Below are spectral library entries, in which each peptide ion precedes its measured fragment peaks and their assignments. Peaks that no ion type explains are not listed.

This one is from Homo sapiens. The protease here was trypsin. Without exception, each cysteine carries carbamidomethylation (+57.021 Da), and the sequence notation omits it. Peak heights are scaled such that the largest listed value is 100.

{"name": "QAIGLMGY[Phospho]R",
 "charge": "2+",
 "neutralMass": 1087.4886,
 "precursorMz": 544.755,
 "Mz": [889.40, 776.31, 606.21, 475.17, 313.19],
 "int": [94, 100, 27, 46, 42],
 "assignment": ["y7", "y6", "y4", "y3", "b3"]}
Match probability: 0.98